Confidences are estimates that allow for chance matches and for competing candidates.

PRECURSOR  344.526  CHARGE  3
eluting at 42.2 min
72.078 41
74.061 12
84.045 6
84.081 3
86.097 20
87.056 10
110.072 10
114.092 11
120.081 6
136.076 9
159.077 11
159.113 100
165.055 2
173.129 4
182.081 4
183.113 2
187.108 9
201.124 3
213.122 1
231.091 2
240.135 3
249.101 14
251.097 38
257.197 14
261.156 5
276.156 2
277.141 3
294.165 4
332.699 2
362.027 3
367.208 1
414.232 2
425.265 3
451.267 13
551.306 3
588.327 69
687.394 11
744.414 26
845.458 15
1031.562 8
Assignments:
ion	m/z
y1	182.081
y3	451.267
y4	588.327
y5	687.394
y6	744.414
y7	845.458
b2	187.108
y7-H2O²⁺	414.232
a2	159.113
p	1031.562
internal TG	159.077
internal VT-CO	173.129
internal VT-H2O	183.113
internal VT	201.124
internal HR	294.165
immonium T	74.061
immonium L/I	86.097
immonium H	110.072
immonium Y	136.076
Top candidate: SVTGVHRLY (99%)
Chemical formula: C46H74N14O13
Theoretical neutral mass: 1030.5560 Da
Explained intensity: 66%
Backbone bonds with an ion: 6 of 8
Observed mass: 1030.556 Da
Residues whose order the peaks leave open: S1-V2, R7-L8

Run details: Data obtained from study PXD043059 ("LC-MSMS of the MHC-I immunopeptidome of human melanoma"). Derived from Homo sapiens. The study maps the MHC class I immunopeptidome of human melanoma to identify tumor antigens for immunotherapy. HLA class I-bound peptides were immunopurified and sequenced by LC-MS/MS, and the peptides were identified against sample-specific databases built from RNA-sequencing. The deposited runs come from several melanoma samples (cell lines or tumor tissues), each injected once or twice, with no treatment groups. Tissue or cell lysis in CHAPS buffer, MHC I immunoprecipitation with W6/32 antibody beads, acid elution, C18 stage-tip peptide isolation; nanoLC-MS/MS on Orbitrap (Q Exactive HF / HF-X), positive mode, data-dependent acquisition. Sample preparation did not include digestion with a protease.